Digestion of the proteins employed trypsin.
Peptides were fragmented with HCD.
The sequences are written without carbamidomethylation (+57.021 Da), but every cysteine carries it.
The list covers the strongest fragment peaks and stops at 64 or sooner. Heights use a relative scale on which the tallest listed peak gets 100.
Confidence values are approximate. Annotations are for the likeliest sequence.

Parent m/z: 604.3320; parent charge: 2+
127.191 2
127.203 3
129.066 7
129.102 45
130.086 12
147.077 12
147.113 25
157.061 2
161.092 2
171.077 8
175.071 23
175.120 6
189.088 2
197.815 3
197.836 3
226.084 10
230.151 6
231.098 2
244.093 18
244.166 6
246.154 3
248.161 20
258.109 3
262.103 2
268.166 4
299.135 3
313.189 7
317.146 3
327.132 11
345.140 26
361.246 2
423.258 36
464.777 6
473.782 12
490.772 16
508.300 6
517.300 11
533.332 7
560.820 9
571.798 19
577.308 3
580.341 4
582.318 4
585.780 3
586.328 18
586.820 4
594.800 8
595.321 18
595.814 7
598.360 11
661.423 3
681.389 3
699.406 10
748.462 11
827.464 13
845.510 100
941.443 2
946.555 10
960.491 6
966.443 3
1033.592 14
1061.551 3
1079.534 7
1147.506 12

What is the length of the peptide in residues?
Length: 12 residues.

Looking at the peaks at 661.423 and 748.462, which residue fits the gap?
A difference of 87.039 is observed; it matches serine (S), residue mass 87.032.

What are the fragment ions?
147.11,y1
248.16,y2
361.25,y3
533.33,y5
661.42,y6
748.46,y7
845.51,y8
423.26,y8^2
946.56,y9
473.78,y9^2
1033.59,y10
517.30,y10^2
560.82,y11^2
175.07,b2
262.10,b3
960.49,b10
1061.55,b11
129.10,y1-H2O
130.09,y1-NH3
230.15,y2-H2O
464.78,y9-H2O^2
508.30,y10-H2O^2
157.06,b2-H2O
244.09,b3-H2O
345.14,b4-H2O
147.08,a2
595.32,precursor-H2O^2
595.81,precursor-NH3^2
161.09,int ST-CO
171.08,int ST-H2O
189.09,int ST
313.19,int PSK
598.36,int PSKATL

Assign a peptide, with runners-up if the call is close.
SSSTPSKATLTK
Match probability: 0.99

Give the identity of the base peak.
The m/z 845.510 peak is y8, meaning the last 8 residues (PSKATLTK), charge 1+.

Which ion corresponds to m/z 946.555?
m/z 946.555 is y9: the last 9 residues (TPSKATLTK), charge 1+.